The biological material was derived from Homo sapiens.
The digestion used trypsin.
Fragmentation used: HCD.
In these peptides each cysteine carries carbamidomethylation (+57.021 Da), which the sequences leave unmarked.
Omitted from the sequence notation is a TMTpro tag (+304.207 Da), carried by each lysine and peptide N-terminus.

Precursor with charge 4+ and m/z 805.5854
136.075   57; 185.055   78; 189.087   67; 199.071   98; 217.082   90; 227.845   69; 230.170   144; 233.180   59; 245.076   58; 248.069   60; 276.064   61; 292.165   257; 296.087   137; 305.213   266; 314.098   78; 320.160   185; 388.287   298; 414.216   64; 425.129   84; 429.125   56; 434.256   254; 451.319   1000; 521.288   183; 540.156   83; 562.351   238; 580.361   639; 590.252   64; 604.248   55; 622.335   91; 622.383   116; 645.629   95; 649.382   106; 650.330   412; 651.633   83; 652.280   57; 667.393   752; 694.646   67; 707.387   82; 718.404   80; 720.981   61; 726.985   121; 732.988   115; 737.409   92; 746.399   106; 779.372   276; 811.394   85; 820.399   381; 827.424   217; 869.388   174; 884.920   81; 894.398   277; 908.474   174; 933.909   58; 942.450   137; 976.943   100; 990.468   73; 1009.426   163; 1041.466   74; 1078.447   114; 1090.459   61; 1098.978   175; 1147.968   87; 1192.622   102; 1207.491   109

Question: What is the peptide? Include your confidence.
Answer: ESEEDDS[+79.9663]EKES[+79.9663]DEDCSEK, probability 99%

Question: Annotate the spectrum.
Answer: int. SE-CO at 189.09, int. SE-H2O at 199.07, int. SE at 217.08, int. ED at 245.08, int. CS at 248.07, int. DC at 276.06, whole tag at 305.21, y4²⁺ at 414.22, b1 at 434.26, y1 at 451.32, b2 at 521.29, y2-H2O at 562.35, y2 at 580.36, a3 at 622.34, y3-H2O at 649.38, b3 at 650.33, y3 at 667.39, b4 at 779.37, b9-H3PO4²⁺ at 820.40, y4 at 827.42, b9²⁺ at 869.39, b10-H3PO4²⁺ at 884.92, b5 at 894.40, b10²⁺ at 933.91, y5 at 942.45, b6 at 1009.43, b7-H3PO4 at 1078.45, b13-H3PO4²⁺ at 1090.46, b14-H3PO4²⁺ at 1147.97, b8-H3PO4 at 1207.49

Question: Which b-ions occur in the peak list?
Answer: b1, b2, b3, b4, b5, b6, b9 and b10.

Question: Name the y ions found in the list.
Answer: y1, y2, y3, y4 and y5.